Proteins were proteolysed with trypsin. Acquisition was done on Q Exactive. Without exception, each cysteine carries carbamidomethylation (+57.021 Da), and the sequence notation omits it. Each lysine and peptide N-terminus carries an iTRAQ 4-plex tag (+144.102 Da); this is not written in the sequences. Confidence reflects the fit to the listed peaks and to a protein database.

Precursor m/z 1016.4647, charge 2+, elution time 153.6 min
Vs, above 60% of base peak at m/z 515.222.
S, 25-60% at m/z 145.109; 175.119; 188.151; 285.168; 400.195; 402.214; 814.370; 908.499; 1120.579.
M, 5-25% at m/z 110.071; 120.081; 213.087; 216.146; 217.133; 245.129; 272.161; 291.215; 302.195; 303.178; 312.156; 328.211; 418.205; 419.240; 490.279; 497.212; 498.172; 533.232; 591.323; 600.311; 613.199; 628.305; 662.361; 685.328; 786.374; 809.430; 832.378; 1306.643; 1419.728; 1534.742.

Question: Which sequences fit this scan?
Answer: AS(+79.97)DDLGEPDVFATAPFR
Match confidence: firm, 99%
Also possible: none

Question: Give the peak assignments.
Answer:
- immonium F, 120.081
- whole tag, 145.109
- y1, 175.119
- a1, 188.151
- PD internal, 213.087
- b1, 216.146
- PF-CO internal, 217.133
- PF internal, 245.129
- b2-H3PO4, 285.168
- PDV internal, 312.156
- b3-H3PO4, 400.195
- y3-NH3, 402.214
- y3, 419.240
- y4, 490.279
- b3, 498.172
- b4-H3PO4, 515.222
- y5, 591.323
- b4, 613.199
- b5-H3PO4, 628.305
- y6, 662.361
- b6-H3PO4, 685.328
- y7, 809.430
- b7-H3PO4, 814.370
- y8, 908.499
- y10, 1120.579
- y12, 1306.643
- y13, 1419.728
- y14, 1534.742

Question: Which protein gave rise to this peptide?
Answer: Uncharacterized protein FLJ45252 homolog (Q6PIU9), residues 114 to 130 (shared; other genes: 1).

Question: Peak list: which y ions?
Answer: y1, y3, y4, y5, y6, y7, y8, y10, y12, y13 and y14.

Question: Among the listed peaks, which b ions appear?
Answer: b1, b3 and b4.

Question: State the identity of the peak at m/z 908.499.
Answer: Ion: y8. m/z: 908.499. Corresponds to the last 8 residues (VFATAPFR), charge 1+.